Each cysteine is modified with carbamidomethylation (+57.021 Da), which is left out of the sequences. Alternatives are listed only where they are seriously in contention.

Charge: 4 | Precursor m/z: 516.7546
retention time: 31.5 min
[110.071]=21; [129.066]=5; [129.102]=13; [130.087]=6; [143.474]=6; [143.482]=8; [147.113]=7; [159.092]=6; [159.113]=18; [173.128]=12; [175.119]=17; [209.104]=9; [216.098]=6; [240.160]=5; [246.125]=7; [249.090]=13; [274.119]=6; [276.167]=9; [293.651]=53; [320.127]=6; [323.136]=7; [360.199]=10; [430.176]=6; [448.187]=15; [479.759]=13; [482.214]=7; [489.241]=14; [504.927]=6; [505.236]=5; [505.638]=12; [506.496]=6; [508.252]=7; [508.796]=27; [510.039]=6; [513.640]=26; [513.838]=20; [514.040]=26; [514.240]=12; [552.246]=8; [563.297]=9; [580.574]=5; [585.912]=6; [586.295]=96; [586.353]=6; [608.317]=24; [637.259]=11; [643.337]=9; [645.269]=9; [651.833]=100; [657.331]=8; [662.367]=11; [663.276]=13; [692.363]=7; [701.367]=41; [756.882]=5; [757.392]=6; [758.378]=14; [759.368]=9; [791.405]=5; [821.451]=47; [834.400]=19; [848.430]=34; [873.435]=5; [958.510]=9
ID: M(ox)TAQSQVSWAHP(ox)EYIKR, likely
Precursor neutral mass: 2062.989 Da
Peak assignments:
[110.071]=21 "imm H"; [129.066]=5 "unknown"; [129.102]=13 "unknown"; [130.087]=6 "unknown"; [143.474]=6 "unknown"; [143.482]=8 "unknown"; [147.113]=7 "unknown"; [159.092]=6 "imm W"; [159.113]=18 "unknown"; [173.128]=12 "unknown"; [175.119]=17 "y1"; [209.104]=9 "unknown"; [216.098]=6 "unknown"; [240.160]=5 "unknown"; [246.125]=7 "unknown"; [249.090]=13 "b2"; [274.119]=6 "unknown"; [276.167]=9 "unknown"; [293.651]=53 "unknown"; [320.127]=6 "b3"; [323.136]=7 "unknown"; [360.199]=10 "unknown"; [430.176]=6 "b4-H2O"; [448.187]=15 "b4"; [479.759]=13 "y7++"; [482.214]=7 "SWAH internal"; [489.241]=14 "unknown"; [504.927]=6 "unknown"; [505.236]=5 "unknown"; [505.638]=12 "unknown"; [506.496]=6 "unknown"; [508.252]=7 "unknown"; [508.796]=27 "unknown"; [510.039]=6 "unknown"; [513.640]=26 "unknown"; [513.838]=20 "unknown"; [514.040]=26 "unknown"; [514.240]=12 "unknown"; [552.246]=8 "unknown"; [563.297]=9 "unknown"; [580.574]=5 "unknown"; [585.912]=6 "unknown"; [586.295]=96 "unknown"; [586.353]=6 "unknown"; [608.317]=24 "y9++"; [637.259]=11 "unknown"; [643.337]=9 "unknown"; [645.269]=9 "b6-H2O"; [651.833]=100 "y10++"; [657.331]=8 "unknown"; [662.367]=11 "unknown"; [663.276]=13 "b6"; [692.363]=7 "y11-H2O++"; [701.367]=41 "y11++"; [756.882]=5 "y12-NH3++"; [757.392]=6 "unknown"; [758.378]=14 "unknown"; [759.368]=9 "unknown"; [791.405]=5 "unknown"; [821.451]=47 "y6"; [834.400]=19 "unknown"; [848.430]=34 "unknown"; [873.435]=5 "unknown"; [958.510]=9 "y7"

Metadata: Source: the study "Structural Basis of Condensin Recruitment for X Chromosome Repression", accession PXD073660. Organism(s): Caenorhabditis elegans. Sample details: treatment: BS3 cross-linking; dose: 0.5 mM BS3; extract: in-gel trypsin digest of cross-linked bands. The sample was digested using trypsin. Note that the instrument was Orbitrap Ascend.